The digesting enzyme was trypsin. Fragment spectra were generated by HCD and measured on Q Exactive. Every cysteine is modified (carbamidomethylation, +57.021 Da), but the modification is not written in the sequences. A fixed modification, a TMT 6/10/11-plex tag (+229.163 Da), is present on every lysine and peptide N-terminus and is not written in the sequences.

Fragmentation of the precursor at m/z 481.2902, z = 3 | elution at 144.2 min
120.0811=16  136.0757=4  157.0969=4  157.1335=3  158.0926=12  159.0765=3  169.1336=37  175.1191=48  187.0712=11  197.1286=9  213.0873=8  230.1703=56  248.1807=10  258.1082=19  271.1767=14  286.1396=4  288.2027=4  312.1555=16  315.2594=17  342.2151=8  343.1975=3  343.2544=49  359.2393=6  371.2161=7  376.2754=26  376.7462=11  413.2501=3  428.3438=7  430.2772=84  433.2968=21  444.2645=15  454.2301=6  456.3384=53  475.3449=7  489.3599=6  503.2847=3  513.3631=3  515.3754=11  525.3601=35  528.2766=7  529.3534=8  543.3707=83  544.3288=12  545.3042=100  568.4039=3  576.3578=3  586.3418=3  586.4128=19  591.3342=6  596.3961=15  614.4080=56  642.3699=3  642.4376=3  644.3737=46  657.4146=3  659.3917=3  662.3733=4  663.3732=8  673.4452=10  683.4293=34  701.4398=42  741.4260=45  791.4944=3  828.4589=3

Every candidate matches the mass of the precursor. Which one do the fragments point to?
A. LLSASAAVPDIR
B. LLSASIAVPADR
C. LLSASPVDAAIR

Answer: C

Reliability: very strong, 99%
Explained peaks:
545.3042,y5+
430.2772,y4+
543.3707,b3+
230.1703,intact tag
614.4080,b4+
456.3384,b2+
343.2544,b1+
175.1191,y1+
644.3737,y6+
741.4260,y7+
701.4398,b5+
169.1336,PV-CO internal
525.3601,b3-H2O+
683.4293,b5-H2O+
258.1082,DAA internal
586.4128,a4+
315.2594,a1+
312.1555,PVD internal
596.3961,b4-H2O+
271.1767,y2-NH3+
158.0926,y1-NH3+
515.3754,a3+
187.0712,DA internal
673.4452,a5+
197.1286,PV internal
342.2151,y3-NH3+
528.2766,y5-NH3+
371.2161,y7++
428.3438,a2+
454.2301,PVDAA internal
359.2393,y3+
286.1396,VDA internal
288.2027,y2+
413.2501,y4-NH3+
159.0765,SA internal
828.4589,y8+